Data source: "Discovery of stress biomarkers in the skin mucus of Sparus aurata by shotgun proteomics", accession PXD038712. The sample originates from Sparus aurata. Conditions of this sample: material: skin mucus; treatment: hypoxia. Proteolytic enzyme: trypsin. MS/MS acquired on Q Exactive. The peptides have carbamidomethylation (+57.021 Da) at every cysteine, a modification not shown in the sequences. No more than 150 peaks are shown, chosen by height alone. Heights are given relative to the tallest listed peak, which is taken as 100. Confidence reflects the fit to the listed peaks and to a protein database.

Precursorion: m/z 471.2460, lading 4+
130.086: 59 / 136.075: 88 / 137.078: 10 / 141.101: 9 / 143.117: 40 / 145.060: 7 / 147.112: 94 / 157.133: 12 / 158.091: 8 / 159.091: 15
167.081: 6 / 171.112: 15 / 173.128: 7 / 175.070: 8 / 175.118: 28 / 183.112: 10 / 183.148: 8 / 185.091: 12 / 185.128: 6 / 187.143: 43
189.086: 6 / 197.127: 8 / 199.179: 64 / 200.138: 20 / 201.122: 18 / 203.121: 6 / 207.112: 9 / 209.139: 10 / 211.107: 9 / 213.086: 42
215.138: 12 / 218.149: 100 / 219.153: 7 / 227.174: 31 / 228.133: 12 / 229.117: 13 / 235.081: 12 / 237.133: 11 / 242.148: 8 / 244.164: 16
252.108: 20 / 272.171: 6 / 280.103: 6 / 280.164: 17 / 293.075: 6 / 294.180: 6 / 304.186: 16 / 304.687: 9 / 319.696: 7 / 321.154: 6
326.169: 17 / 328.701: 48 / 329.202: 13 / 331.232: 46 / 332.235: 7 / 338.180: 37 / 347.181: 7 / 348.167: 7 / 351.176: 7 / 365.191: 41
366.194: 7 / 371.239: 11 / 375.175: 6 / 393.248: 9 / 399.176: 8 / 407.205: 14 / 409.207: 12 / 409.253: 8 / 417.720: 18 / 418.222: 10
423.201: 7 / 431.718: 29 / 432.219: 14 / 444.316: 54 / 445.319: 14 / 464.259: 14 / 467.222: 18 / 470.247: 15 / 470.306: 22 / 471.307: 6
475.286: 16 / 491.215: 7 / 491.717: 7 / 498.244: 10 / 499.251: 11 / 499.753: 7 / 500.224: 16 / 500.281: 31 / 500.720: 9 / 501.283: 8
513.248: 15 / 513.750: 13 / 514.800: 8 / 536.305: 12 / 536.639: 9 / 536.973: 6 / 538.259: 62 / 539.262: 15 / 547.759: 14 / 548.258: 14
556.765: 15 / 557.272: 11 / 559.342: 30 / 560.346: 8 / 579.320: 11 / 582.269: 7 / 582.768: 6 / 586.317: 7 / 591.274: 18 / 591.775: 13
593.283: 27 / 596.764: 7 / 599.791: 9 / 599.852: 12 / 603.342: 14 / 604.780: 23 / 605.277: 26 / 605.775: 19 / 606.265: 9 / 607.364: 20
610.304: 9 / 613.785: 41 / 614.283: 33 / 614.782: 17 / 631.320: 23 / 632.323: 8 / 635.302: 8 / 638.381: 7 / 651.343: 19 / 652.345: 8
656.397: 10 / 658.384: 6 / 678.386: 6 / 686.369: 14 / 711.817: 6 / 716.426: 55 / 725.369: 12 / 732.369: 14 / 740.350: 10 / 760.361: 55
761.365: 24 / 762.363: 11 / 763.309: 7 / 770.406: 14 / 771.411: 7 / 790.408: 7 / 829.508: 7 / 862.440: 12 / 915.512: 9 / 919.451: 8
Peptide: INHVFNHYSNPDLLAK, probability 99%
Matched intensity: 51%; From protein: Tumor necrosis factor, alpha-induced protein 8-like 2b (TNFAIP8L2, A0A671VGQ1); Position in protein: 188-203; Species: Sparus aurata; Measured neutral mass: 1880.955 Da; Order taken from the database: I1-N2, F5-N6
Labelled peaks:
130.086	y1-NH3
136.075	Y immonium
137.078	Y immonium iso1
147.112	y1
157.133	LA-CO internal
185.091	PD-CO internal
185.128	LA internal
199.179	LL-CO internal
200.138	a2
201.122	y2-NH3
209.139	HV-CO internal
211.107	b2-NH3
213.086	PD internal
218.149	y2
219.153	y2 iso1
227.174	LL internal
228.133	b2
229.117	DL internal
237.133	HV internal
252.108	NH internal
319.696	y6-H2O 2+
326.169	PDL internal
328.701	y6 2+
329.202	y6 2+ iso1
331.232	y3
332.235	y3 iso1
347.181	b3-H2O
348.167	b3-NH3
351.176	NHV internal
365.191	b3
366.194	b3 iso1
399.176	FNH internal
423.201	b7-NH3 2+
431.718	b7 2+
432.219	b7 2+ iso1
444.316	y4
445.319	y4 iso1
464.259	b4
498.244	NHVF internal
513.248	b8 2+
513.750	b8 2+ iso1
547.759	b9-H2O 2+
548.258	b9-H2O 2+ iso1
556.765	b9 2+
557.272	b9 2+ iso1
559.342	y5
560.346	y5 iso1
604.780	b10-H2O 2+
605.277	b10-NH3 2+
605.775	b10-NH3 2+ iso1
613.785	b10 2+
614.283	b10 2+ iso1
614.782	b10 2+ iso2
638.381	y6-H2O
656.397	y6
725.369	b6